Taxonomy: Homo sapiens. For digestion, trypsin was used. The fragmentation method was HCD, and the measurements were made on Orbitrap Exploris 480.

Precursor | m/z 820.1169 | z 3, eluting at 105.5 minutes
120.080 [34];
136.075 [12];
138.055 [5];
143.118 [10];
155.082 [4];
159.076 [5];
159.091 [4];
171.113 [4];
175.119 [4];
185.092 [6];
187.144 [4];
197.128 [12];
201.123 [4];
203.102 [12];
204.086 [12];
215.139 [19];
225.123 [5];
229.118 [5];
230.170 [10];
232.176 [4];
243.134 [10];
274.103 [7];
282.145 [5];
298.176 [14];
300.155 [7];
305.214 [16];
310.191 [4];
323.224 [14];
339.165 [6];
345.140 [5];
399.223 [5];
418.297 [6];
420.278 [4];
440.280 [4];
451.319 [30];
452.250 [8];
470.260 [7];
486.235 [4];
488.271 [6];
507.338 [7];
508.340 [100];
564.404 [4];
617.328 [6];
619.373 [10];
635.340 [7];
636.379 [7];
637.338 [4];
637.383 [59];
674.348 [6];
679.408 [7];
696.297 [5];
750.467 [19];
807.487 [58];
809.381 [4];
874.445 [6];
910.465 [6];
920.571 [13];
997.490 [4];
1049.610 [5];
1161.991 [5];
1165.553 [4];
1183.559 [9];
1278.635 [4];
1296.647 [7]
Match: TTLTAFGFASADLIEIGLEGK[TMTpro]
Estimated probability: 0.99
Competing matches: none close
Monoisotopic mass: 2457.3327 Da
Precursor mass error: -1.6 ppm
Intensity explained: 78%
Backbone bonds with an ion: 14 of 20
From protein: Apolipoprotein B-100 (APOB, P04114)
Fragment matches:
120.080 [34] <immonium F>;
136.075 [12] <?>;
138.055 [5] <?>;
143.118 [10] <int IG-28>;
155.082 [4] <?>;
159.076 [5] <int AS>;
159.091 [4] <?>;
171.113 [4] <int IG>;
175.119 [4] <?>;
185.092 [6] <b2-18>;
187.144 [4] <int TL-28>;
197.128 [12] <int TL-18>;
201.123 [4] <int DL-28>;
203.102 [12] <b2>;
204.086 [12] <?>;
215.139 [19] <int TL>;
225.123 [5] <int IE-18>;
229.118 [5] <int DL>;
230.170 [10] <?>;
232.176 [4] <?>;
243.134 [10] <int IE>;
274.103 [7] <int SAD>;
282.145 [5] <?>;
298.176 [14] <b3-18>;
300.155 [7] <int ADL>;
305.214 [16] <cleaved tag>;
310.191 [4] <y3-18^2+>;
323.224 [14] <?>;
339.165 [6] <?>;
345.140 [5] <int ASAD>;
399.223 [5] <b4-18>;
418.297 [6] <?>;
420.278 [4] <?>;
440.280 [4] <?>;
451.319 [30] <y1>;
452.250 [8] <?>;
470.260 [7] <b5-18>;
486.235 [4] <?>;
488.271 [6] <b5>;
507.338 [7] <?>;
508.340 [100] <y2>;
564.404 [4] <?>;
617.328 [6] <b6-18>;
619.373 [10] <y3-18>;
635.340 [7] <b6>;
636.379 [7] <?>;
637.338 [4] <?>;
637.383 [59] <y3>;
674.348 [6] <b7-18>;
679.408 [7] <?>;
696.297 [5] <?>;
750.467 [19] <y4>;
807.487 [58] <y5>;
809.381 [4] <?>;
874.445 [6] <?>;
910.465 [6] <b9>;
920.571 [13] <y6>;
997.490 [4] <b10>;
1049.610 [5] <y7>;
1161.991 [5] <?>;
1165.553 [4] <b12-18>;
1183.559 [9] <b12>;
1278.635 [4] <b13-18>;
1296.647 [7] <b13>